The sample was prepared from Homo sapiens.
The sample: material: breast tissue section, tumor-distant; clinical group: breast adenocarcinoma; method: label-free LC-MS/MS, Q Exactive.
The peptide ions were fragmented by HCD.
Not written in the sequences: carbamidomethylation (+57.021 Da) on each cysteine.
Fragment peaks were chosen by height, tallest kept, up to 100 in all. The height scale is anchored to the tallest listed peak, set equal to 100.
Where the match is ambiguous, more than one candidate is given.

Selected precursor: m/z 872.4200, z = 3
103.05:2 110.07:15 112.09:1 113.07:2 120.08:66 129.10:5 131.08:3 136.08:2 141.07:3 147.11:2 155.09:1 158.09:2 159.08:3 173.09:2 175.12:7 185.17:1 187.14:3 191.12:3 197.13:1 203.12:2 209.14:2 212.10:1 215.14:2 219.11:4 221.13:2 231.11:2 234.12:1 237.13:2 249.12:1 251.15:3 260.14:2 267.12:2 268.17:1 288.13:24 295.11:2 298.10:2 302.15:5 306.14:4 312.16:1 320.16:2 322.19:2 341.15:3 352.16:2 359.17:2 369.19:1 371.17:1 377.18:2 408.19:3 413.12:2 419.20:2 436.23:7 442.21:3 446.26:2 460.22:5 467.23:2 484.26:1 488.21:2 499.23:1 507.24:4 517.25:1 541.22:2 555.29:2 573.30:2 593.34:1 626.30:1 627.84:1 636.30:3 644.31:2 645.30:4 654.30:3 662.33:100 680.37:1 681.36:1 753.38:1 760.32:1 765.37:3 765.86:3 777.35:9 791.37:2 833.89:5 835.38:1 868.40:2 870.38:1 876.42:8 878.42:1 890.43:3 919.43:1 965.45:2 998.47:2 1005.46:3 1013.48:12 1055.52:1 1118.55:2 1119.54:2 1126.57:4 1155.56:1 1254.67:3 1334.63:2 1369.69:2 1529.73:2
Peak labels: 175.12 -> y1, 322.19 -> y2, 436.23 -> y3, 662.33 -> y5, 777.35 -> y6, 876.42 -> y7, 1013.48 -> y8, 507.24 -> y8^2, 1126.57 -> y9, 1254.67 -> y10, 627.84 -> y10^2, 1369.69 -> y11, 1529.73 -> y12, 765.37 -> y12^2, 833.89 -> y13^2, 890.43 -> y14^2, 998.47 -> y16^2, 158.09 -> y1-NH3, 419.20 -> y3-NH3, 644.31 -> y5-H2O, 645.30 -> y5-NH3, 760.32 -> y6-NH3, 209.14 -> int HV-CO, 237.13 -> int HV, 251.15 -> int LH, 298.10 -> int HC, 312.16 -> int VDP, 341.15 -> int PEN, 352.16 -> int HVD, 413.12 -> int HCD, 467.23 -> int SELH, 488.21 -> int PENF, 517.25 -> int CDKL, 541.22 -> int HCDK, 110.07 -> Imm-H, 112.09 -> Imm-R-NH3, 120.08 -> Imm-F, 765.86 -> y12^2 M+1
Putative peptide: [+43.0058]-TFSQLSELHCDKLHVDPENFR
How sure: 90%
Matched intensity: 66%
Backbone bonds with an ion: 14 of 20
Taxon: Homo sapiens